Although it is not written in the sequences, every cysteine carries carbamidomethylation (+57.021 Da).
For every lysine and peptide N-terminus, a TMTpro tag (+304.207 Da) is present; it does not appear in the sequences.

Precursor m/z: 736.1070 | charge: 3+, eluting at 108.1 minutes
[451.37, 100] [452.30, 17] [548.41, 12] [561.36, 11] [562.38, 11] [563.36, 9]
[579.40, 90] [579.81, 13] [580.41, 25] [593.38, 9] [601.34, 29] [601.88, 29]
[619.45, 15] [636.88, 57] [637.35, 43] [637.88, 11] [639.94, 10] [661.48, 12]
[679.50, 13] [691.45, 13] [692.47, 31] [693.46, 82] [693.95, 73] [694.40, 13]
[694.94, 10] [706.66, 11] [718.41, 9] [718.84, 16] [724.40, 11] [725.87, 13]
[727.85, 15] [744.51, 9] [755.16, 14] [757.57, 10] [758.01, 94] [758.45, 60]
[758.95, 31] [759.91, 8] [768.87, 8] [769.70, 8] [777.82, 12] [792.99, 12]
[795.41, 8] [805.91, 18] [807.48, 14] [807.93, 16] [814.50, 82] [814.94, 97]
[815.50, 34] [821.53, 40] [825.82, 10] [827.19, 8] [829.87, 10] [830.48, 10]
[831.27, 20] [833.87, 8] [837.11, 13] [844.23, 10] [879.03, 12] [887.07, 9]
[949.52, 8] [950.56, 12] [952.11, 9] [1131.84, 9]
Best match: M[Oxidation]NQLPLLAAIEIQK
Conf.: 99%
Other possibilities: none
Precursor error: -2.7 ppm
Intensity explained: 43%
Bonds covered: 7 of 13
Order taken from the database: M1-L4, P5-A8
Annotation:
451.37  y_1
814.94  b_12^2
758.01  b_11^2
579.40  y_2
693.46  b_10^2
636.88  b_9^2
821.53  y_4
692.47  y_3
601.34  b_8^2
807.48  b_4
562.38  y_2-NH3
561.36  y_2-H2O

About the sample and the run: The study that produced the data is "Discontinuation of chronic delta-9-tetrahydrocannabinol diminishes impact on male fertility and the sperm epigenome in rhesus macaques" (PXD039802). Taxon: Macaca mulatta. Protease: trypsin. The experiment used Orbitrap Fusion as its mass spectrometer. Fragment tolerance: 0.5 m/z.